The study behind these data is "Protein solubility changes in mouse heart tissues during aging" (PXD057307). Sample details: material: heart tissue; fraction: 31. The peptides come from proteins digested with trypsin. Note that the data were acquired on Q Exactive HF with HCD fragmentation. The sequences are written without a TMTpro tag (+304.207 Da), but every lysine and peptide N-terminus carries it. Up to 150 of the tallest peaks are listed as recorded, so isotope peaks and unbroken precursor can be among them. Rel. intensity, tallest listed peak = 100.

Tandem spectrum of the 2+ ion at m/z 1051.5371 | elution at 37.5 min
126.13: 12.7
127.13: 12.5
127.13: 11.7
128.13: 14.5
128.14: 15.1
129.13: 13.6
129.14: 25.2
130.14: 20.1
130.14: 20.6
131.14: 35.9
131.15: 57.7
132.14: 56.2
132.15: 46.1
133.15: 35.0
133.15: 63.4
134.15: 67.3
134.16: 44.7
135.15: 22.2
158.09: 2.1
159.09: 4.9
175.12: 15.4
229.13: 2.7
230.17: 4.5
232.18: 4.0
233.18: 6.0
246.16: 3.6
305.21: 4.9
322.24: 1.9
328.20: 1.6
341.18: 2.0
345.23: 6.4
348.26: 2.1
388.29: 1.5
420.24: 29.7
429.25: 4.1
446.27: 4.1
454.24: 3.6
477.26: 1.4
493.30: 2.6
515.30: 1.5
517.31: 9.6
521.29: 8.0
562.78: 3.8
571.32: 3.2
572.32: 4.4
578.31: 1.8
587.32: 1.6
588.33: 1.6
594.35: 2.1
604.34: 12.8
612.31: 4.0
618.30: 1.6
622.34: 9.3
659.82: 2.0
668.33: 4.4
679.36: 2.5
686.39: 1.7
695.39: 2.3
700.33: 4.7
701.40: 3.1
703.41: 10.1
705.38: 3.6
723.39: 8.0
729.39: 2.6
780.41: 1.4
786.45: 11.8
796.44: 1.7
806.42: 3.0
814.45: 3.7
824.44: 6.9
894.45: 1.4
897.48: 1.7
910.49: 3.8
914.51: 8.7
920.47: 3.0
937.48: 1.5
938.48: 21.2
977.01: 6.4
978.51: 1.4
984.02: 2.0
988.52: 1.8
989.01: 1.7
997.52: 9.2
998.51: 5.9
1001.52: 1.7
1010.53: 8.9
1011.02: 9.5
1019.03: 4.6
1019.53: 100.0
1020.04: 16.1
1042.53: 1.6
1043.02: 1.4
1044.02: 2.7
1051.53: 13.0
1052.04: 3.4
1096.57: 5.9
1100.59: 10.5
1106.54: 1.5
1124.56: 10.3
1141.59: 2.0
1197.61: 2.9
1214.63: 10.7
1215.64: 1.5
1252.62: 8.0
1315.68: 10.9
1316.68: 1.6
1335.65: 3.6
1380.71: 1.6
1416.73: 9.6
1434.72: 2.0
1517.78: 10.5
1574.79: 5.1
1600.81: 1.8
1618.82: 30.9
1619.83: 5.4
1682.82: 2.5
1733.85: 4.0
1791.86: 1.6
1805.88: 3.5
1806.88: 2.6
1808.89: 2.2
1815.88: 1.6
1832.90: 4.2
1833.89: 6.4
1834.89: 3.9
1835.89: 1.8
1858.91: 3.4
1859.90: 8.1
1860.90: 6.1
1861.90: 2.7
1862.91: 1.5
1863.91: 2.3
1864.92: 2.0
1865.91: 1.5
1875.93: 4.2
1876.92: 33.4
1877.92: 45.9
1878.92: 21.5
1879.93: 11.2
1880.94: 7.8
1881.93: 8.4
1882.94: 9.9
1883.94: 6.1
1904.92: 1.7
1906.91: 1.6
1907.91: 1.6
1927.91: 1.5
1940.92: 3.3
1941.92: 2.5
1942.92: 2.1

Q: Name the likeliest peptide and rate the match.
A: DTTTTNWQM(ox)VSATVAR
Conf.: high, 99%

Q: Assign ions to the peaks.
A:
126.13,reporter ion
127.13,reporter ion
127.13,reporter ion
128.13,reporter ion
128.14,reporter ion
129.13,reporter ion
129.14,reporter ion
130.14,reporter ion
130.14,reporter ion
131.14,reporter ion
131.15,reporter ion
132.14,reporter ion
132.15,reporter ion
133.15,reporter ion
133.15,reporter ion
134.15,reporter ion
134.16,reporter ion
135.15,reporter ion
158.09,y1-17
159.09,imm W
175.12,y1
229.13,y2-17
246.16,y2
305.21,tag ion
328.20,y3-17
345.23,y3
420.24,b1
429.25,y4-17
446.27,y4
493.30,a2
517.31,y5
521.29,b2
587.32,y6-17
594.35,a3
604.34,y6
622.34,b3
686.39,y7-17
695.39,a4
703.41,y7
705.38,b4-18
723.39,b4
786.45,y8-64
796.44,a5
806.42,b5-18
824.44,b5
910.49,a6
914.51,y9-64
920.47,b6-18
938.48,b6
978.51,y9
1019.53,parent-64^2
1020.04,parent-64^2 M+1
1042.53,parent-18^2
1043.02,parent-17^2
1051.53,parent^2
1052.04,parent^2 M+1
1096.57,a7
1100.59,y10-64
1106.54,b7-18
1124.56,b7
1214.63,y11-64
1215.64,y11-64 M+1
1252.62,b8
1315.68,y12-64
1316.68,y12-64 M+1
1335.65,b9-64
1416.73,y13-64
1434.72,b10-64
1517.78,y14-64
1618.82,y15-64
1619.83,y15-64 M+1
1682.82,y15

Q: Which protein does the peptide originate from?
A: Titin (Ttn, A2ASS6), residues 26235 to 26250.

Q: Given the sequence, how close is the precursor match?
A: theoretical_mz=1051.5290; error=+7.7 ppm.

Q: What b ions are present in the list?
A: b1, b2, b3, b4, b5, b6, b7 and b8.